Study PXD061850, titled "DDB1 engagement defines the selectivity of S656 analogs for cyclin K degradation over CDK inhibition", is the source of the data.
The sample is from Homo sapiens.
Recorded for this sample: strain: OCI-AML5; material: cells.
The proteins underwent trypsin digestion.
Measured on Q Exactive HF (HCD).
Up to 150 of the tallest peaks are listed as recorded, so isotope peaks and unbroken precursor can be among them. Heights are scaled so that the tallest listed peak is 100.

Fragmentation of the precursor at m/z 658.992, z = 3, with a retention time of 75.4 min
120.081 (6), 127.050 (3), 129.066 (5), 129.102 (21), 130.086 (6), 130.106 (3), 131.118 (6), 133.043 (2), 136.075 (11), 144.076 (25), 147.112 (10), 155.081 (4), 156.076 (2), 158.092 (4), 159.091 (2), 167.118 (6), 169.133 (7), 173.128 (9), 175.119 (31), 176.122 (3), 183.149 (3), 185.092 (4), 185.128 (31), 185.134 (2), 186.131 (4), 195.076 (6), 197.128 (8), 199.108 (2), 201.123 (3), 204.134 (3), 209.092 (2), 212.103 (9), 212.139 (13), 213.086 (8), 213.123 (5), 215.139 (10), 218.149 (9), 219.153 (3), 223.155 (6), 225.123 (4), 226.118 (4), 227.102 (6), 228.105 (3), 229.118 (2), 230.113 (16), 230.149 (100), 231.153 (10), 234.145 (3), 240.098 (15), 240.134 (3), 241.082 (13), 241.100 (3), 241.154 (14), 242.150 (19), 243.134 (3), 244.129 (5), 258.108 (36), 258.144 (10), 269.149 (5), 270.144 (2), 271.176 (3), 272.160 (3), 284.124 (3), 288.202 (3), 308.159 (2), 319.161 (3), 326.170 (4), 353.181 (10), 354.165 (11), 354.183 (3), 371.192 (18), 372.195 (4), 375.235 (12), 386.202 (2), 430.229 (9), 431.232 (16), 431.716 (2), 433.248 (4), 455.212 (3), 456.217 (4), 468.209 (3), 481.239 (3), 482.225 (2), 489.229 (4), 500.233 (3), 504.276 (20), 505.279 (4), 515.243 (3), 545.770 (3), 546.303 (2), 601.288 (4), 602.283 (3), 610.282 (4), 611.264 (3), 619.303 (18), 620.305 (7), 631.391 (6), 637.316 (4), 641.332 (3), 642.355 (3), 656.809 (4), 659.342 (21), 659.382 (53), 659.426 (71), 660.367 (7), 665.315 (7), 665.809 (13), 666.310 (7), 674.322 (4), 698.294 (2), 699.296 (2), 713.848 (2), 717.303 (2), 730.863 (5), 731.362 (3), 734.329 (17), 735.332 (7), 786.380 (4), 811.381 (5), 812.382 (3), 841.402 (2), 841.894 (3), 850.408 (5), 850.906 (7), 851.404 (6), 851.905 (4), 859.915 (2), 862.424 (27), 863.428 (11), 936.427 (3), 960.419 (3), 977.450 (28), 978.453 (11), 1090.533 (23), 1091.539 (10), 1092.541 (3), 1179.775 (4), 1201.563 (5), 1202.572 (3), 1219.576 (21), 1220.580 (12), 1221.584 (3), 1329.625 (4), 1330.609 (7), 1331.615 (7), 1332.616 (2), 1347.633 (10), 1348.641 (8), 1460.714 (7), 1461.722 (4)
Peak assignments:
175.119 → y1+
288.202 → y2+
375.235 → y3+
504.276 → y4+
619.303 → y5+
734.329 → y6+
862.424 → y7+
431.716 → y7++
977.450 → y8+
489.229 → y8++
1090.533 → y9+
545.770 → y9++
1219.576 → y10+
1347.633 → y11+
674.322 → y11++
1460.714 → y12+
730.863 → y12++
258.144 → b2+
386.202 → b3+
515.243 → b4+
158.092 → y1-NH3+
271.176 → y2-NH3+
244.129 → y4-NH3++
601.288 → y5-H2O+
717.303 → y6-NH3+
960.419 → y8-NH3+
1201.563 → y10-H2O+
1329.625 → y11-H2O+
1330.609 → y11-NH3+
665.315 → y11-H2O++
665.809 → y11-NH3++
786.380 → y13-H2O++
850.408 → y14-H2O++
850.906 → y14-NH3++
240.134 → b2-H2O+
230.149 → a2+
173.128 → internal-SL-CO
201.123 → internal-SL
215.139 → internal-EI-CO
225.123 → internal-EI-H2O
229.118 → internal-LD
230.113 → internal-QE-CO
240.098 → internal-QE-H2O
242.150 → internal-IQ
243.134 → internal-EI
258.108 → internal-QE
353.181 → internal-IQE-H2O
371.192 → internal-IQE
500.233 → internal-EIQE
176.122 → y1+ 13C
231.153 → a2+ 13C
241.100 → internal-QE-H2O 13C
354.183 → internal-IQE-H2O 13C
372.195 → internal-IQE 13C
505.279 → y4+ 13C
620.305 → y5+ 13C
666.310 → y11-NH3++ 13C
731.362 → y12++ 13C
735.332 → y6+ 13C
851.404 → y14-NH3++ 13C
851.905 → y14-NH3++ 13C2
863.428 → y7+ 13C
978.453 → y8+ 13C
1091.539 → y9+ 13C
1092.541 → y9+ 13C2
1202.572 → y10-H2O+ 13C
1220.580 → y10+ 13C
1221.584 → y10+ 13C2
1331.615 → y11-NH3+ 13C
1332.616 → y11-NH3+ 13C2
1348.641 → y11+ 13C
1461.722 → y12+ 13C
Best candidate: (+57.02)-SIQEIQELDKDDESLR
Match confidence: 75%
Observed mass: 1973.954 Da